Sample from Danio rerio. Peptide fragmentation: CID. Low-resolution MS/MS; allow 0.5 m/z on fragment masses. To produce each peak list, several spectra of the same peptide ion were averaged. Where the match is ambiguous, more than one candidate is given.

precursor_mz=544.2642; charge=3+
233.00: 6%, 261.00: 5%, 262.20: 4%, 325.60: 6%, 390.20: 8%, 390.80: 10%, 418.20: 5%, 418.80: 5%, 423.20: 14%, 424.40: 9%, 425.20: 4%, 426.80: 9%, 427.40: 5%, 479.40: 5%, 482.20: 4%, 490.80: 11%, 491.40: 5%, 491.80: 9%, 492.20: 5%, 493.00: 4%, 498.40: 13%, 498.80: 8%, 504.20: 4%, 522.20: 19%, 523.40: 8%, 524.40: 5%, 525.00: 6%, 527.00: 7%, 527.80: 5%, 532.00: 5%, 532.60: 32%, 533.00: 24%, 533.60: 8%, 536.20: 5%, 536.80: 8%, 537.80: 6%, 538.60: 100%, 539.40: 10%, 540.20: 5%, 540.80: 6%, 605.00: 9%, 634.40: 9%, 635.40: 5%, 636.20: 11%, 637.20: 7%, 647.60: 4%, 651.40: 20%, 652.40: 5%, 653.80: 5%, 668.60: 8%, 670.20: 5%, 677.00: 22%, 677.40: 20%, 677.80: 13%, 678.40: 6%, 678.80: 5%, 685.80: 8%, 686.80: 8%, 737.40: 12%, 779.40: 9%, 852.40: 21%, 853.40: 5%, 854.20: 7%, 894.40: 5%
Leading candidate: FLYNLQDTNVM(ox)EK
Assignment confidence: 0.99
PTMs: oxidation on M11; Elemental formula: C72H111N17O24S; Monoisotopic mass: 1629.7709 Da; Share of listed intensity explained: 49%; Cleavages seen: 7 of 12
Fragment assignments:
p-H2O 3+ 538.60
y11-H2O 2+ 677.00
y7 852.40
b5 651.40
y4 522.20
y3 423.20
b8 2+ 498.40
y6 737.40
y8 2+ 490.80
y5 636.20
b10 2+ 605.00
y7 2+ 426.80
b5-NH3 634.40
b6 779.40
y11 2+ 685.80
b6 2+ 390.20
b7 894.40
b5 iso1 652.40
y7 iso1 853.40
b5-NH3 iso1 635.40